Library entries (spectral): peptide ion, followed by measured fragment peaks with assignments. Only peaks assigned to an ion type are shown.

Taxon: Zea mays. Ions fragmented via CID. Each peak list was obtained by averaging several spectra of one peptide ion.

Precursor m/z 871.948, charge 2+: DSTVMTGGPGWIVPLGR
> 1340.698 <13> y13
> 1301.603 <11> b13
> 1283.597 <5> b13-H2O
> 1209.659 <23> y12
> 1202.535 <8> b12
> 1108.611 <28> y11
> 1089.451 <8> b11
> 1051.590 <17> y10
> 994.570 <25> y9
> 903.373 <5> b10
> 897.516 <4> y8
> 862.926 <18> parent-H2O++
> 840.496 <7> y7
> 749.303 <14> b8
> 731.292 <9> b8-H2O
> 720.383 <5> y14++
> 692.284 <6> b7
> 674.272 <8> b7-H2O
> 671.346 <10> y13++ 13C
> 670.851 <10> y13++
> 654.420 <21> y6
> 635.259 <13> b6
> 617.250 <10> b6-H2O
> 605.331 <4> y12++
> 541.337 <29> y5
> 534.215 <13> b5
> 516.204 <7> b5-H2O
> 442.270 <100> y4
> 403.176 <19> b4
> 385.165 <19> b4-H2O
> 304.109 <7> b3
> 286.097 <13> b3-H2O
Probability correct: 0.99

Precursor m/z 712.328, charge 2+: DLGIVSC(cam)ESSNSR
> 1195.518 <13> y11
> 1025.418 <84> y9
> 926.350 <100> y8
> 839.319 <28> y7
> 679.291 <18> y6
> 550.250 <14> y5
> 498.284 <17> b5
> 470.287 <7> a5
> 399.216 <31> b4
> 371.222 <18> a4
> 286.134 <36> b3
> 229.112 <7> b2
Probability correct: 0.99

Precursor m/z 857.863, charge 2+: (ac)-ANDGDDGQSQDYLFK
> 1372.588 <11> y12
> 1200.540 <32> y10
> 1085.513 <30> y9
> 1028.495 <19> y8
> 900.432 <100> y7
> 848.846 <27> parent-H2O++
> 813.404 <28> y6
> 801.828 <26> y14++ 13C
> 801.328 <24> y14++
> 735.790 <13> y13-NH3++
> 687.211 <19> b7
> 685.344 <40> y5
> 670.187 <16> b7-NH3
> 613.165 <20> b6-NH3
> 612.182 <16> b6-H2O
> 570.318 <28> y4
> 515.162 <17> b5
> 407.257 <32> y3
> 343.117 <12> b3
> 294.175 <26> y2
Probability correct: 0.99